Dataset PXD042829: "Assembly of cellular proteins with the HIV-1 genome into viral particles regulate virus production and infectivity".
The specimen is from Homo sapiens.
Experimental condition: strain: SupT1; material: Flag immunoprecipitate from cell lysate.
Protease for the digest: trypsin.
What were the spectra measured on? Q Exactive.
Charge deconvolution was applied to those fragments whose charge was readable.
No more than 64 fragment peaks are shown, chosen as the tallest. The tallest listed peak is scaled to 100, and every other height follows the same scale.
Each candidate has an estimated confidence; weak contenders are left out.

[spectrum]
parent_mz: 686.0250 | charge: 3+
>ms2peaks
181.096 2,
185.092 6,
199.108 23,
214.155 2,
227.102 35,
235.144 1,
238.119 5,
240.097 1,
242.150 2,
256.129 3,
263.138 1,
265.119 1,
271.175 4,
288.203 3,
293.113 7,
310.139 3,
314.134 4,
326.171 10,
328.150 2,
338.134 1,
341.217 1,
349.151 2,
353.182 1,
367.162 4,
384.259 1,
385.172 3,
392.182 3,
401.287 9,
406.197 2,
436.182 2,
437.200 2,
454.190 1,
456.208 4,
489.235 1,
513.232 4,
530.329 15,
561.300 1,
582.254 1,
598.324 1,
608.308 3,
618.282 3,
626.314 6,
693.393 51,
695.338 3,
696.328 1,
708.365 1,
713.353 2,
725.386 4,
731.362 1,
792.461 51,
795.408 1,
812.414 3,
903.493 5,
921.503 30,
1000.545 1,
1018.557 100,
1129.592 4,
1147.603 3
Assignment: GPTEQLVSPEPEVYEILR
Certainty: 0.99
Also possible: none in contention
Mods: none | Mass error: +0.4 ppm | Intensity explained: 95% | Bonds covered: 14 of 17 | Protein match: Protein phosphatase 1B (PPM1B, O75688) | Residues: 214-231 | Taxon: Homo sapiens | Precursor neutral mass: 2055.053 Da
Matched peaks: int(PT-H2O) = 181.096; int(SP) = 185.092; int(PT) = 199.108; int(QL-CO) = 214.155; int(PE) = 227.102; int(VY-CO) = 235.144; b_3-H2O = 238.119; int(QL) = 242.150; b_3 = 256.129; int(VY) = 263.138; int(YE-CO) = 265.119; y_2-NH3 = 271.175; y_2 = 288.203; int(YE) = 293.113; int(PTE-H2O) = 310.139; int(SPE) = 314.134; int(PEV) = 326.171; int(PTE) = 328.150; int(QLV) = 341.217; b_4-H2O = 367.162; y_3-NH3 = 384.259; b_4 = 385.172; int(EVY) = 392.182; y_3 = 401.287; int(YEI) = 406.197; int(PTEQ) = 456.208; int(PEVY) = 489.235; b_5 = 513.232; y_4 = 530.329; a_6 = 598.324; b_6-H2O = 608.308; b_6 = 626.314; y_5 = 693.393; b_7 = 725.386; int(PEVYEI) = 731.362; y_6 = 792.461; b_8 = 812.414; y_7-H2O = 903.493; y_7 = 921.503; y_8-H2O = 1000.545; y_8 = 1018.557; y_9-H2O = 1129.592; y_9 = 1147.603